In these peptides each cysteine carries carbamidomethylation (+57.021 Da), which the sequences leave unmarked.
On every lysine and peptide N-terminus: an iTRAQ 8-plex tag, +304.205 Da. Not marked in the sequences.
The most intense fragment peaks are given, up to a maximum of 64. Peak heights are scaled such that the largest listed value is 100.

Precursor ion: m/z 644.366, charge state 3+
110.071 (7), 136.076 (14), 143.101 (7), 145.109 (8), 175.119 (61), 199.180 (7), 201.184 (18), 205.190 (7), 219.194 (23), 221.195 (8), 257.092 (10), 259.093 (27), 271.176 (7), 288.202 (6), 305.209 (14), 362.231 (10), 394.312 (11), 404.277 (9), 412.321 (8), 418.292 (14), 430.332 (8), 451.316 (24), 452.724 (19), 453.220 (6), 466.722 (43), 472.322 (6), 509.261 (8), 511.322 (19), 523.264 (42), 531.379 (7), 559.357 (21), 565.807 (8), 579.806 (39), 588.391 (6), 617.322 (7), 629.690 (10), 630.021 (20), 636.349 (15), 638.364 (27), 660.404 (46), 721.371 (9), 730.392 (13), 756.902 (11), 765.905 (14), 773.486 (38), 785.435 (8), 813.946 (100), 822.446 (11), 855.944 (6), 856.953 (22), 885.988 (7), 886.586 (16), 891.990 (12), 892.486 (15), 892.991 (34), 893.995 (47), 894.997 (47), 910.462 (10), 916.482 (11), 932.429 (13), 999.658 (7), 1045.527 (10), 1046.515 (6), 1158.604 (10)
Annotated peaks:
175.119  y1+
660.404  y6+
773.486  y7+
638.364  prec-H2O+++
559.357  y5+
886.586  y8+
932.429  b6+
1158.604  b8+
362.231  b1+
1045.527  b7+
785.435  y14++
999.658  y9+
271.176  y2-NH3+
288.202  y2+
472.322  y4+
Interpretation: GFGTNELLLTSALIR with a sodium ion in place of a proton (+21.982 Da); the site is not settled
Probability: 0.90
Taxon: Phaeodactylum tricornutum
Observed mass: 1930.076 Da

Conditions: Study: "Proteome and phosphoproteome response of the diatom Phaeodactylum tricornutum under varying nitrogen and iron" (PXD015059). Origin (species): Phaeodactylum tricornutum. Sample conditions: material: cells. The proteins had been digested by trypsin. The mass spectrometer was LTQ Orbitrap Velos.